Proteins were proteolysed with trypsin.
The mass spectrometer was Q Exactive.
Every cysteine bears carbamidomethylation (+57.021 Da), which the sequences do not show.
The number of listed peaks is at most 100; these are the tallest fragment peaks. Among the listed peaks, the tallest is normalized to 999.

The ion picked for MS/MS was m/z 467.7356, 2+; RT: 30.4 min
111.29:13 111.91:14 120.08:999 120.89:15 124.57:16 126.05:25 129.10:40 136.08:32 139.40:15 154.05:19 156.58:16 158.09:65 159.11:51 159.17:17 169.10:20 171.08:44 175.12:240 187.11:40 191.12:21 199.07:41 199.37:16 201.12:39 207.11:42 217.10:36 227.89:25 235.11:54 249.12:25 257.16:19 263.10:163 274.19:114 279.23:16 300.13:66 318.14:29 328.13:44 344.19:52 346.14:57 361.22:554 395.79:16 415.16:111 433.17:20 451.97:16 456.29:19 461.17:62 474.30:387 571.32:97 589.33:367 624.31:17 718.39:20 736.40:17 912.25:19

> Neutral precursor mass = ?
The m/z less the proton mass (1.00728), all multiplied by 2, is 933.457 Da.

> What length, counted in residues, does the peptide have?
Residues: 8.

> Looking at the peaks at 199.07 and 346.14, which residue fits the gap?
The spacing comes out at 147.07. That corresponds to phenylalanine (F), residue mass 147.07.

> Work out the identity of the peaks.
y1	175.12
y2	274.19
y3	361.22
y4	474.30
y5	589.33
y6	736.40
b2	199.07
b3	346.14
b4	461.17
y1-NH3	158.09
y2-NH3	257.16
y3-NH3	344.19
y4-H2O	456.29
y5-H2O	571.32
y6-H2O	718.39
b3-H2O	328.13
a2	171.08
a3	318.14
a4	433.17
SV-CO internal	159.11
SV-H2O internal	169.10
SV internal	187.11
LS internal	201.12
SF-CO internal	207.11
SF-H2O internal	217.10
SF internal	235.11
FD internal	263.10
immonium F	120.08

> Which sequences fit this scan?
(pyro)-QSFDLSVR (confidence 99%)